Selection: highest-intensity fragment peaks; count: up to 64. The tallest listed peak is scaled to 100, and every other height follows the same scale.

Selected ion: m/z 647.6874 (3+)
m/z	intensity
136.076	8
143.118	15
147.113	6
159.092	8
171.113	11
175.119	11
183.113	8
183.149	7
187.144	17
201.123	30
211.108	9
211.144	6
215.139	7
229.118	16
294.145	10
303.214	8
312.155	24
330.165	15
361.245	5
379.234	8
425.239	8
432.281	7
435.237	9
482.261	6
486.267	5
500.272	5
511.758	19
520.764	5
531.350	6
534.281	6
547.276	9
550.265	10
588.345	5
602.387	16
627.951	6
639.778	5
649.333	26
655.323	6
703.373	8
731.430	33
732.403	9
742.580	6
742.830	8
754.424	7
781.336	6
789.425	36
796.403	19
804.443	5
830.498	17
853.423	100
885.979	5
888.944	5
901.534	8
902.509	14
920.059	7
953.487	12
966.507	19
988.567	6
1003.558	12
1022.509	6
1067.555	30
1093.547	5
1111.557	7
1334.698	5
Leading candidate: SM[Oxidation]IGHLLGGASAVEAVATIK (prob. 95%)
Error: +0.1 ppm
Intensity explained: 22%
Backbone bonds with an ion: 10 of 19
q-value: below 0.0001
Source protein: 3-oxoacyl-[acyl-carrier-protein] synthase (CHLRE_07g335300v5, A8JCK1)
Location: 381-400
Protein's organism: Chlamydomonas reinhardtii
Peaks accounted for:
136.076	8	unknown
143.118	15	unknown
147.113	6	y1
159.092	8	unknown
171.113	11	unknown
175.119	11	unknown
183.113	8	unknown
183.149	7	unknown
187.144	17	unknown
201.123	30	unknown
211.108	9	unknown
211.144	6	unknown
215.139	7	unknown
229.118	16	unknown
294.145	10	unknown
303.214	8	unknown
312.155	24	unknown
330.165	15	unknown
361.245	5	y3
379.234	8	unknown
425.239	8	unknown
432.281	7	y4
435.237	9	unknown
482.261	6	unknown
486.267	5	unknown
500.272	5	unknown
511.758	19	b11-18^2
520.764	5	b11^2
531.350	6	y5
534.281	6	unknown
547.276	9	b12-18^2
550.265	10	unknown
588.345	5	unknown
602.387	16	y6
627.951	6	unknown
639.778	5	unknown
649.333	26	unknown
655.323	6	b6
703.373	8	unknown
731.430	33	y7
732.403	9	unknown
742.580	6	unknown
742.830	8	unknown
754.424	7	unknown
781.336	6	unknown
789.425	36	unknown
796.403	19	unknown
804.443	5	unknown
830.498	17	y8
853.423	100	unknown
885.979	5	unknown
888.944	5	unknown
901.534	8	y9
902.509	14	unknown
920.059	7	unknown
953.487	12	b10
966.507	19	unknown
988.567	6	y10
1003.558	12	unknown
1022.509	6	b11-18
1067.555	30	unknown
1093.547	5	b12-18
1111.557	7	b12
1334.698	5	unknown

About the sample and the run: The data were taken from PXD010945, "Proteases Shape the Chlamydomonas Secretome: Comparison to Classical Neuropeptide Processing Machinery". The biological material was derived from Chlamydomonas reinhardtii. The sample: material: soluble secretome of mating gametes; extract: SDS-PAGE gel slice, tryptic digest. Proteins were digested with trypsin. Instrument used: Orbitrap Fusion.